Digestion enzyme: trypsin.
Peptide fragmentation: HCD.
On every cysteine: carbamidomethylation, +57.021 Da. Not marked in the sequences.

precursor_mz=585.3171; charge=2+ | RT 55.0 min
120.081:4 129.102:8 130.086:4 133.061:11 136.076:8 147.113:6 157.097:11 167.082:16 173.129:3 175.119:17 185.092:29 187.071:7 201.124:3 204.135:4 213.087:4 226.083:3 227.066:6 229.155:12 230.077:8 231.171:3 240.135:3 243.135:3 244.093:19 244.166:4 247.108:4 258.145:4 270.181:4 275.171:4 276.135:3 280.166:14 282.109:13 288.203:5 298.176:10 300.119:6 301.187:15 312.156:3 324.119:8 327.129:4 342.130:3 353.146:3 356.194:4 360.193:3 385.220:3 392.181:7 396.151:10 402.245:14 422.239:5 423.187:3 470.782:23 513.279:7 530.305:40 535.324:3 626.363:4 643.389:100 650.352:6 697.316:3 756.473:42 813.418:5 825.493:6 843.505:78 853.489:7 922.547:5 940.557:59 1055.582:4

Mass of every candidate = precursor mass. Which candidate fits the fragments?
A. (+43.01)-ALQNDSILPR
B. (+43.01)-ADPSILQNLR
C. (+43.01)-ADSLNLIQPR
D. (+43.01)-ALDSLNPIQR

Select B ((+43.01)-ADPSILQNLR).

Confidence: confident, 99%
Assignments: 157.10 (int PS-CO), 167.08 (int PS-H2O), 173.13 (int SI-CO), 175.12 (y1), 185.09 (int PS), 201.12 (int SI), 213.09 (int DP), 230.08 (b2), 280.17 (int PSI-H2O), 282.11 (int DPS-H2O), 288.20 (y2), 298.18 (int PSI), 300.12 (int DPS), 327.13 (b3), 356.19 (int LQN), 385.22 (y3-NH3), 396.15 (b4-H2O), 402.25 (y3), 470.78 (y8++), 513.28 (y4-NH3), 530.31 (y4), 626.36 (y5-NH3), 643.39 (y5), 756.47 (y6), 825.49 (y7-H2O), 843.51 (y7), 922.55 (y8-H2O), 940.56 (y8), 1055.58 (y9)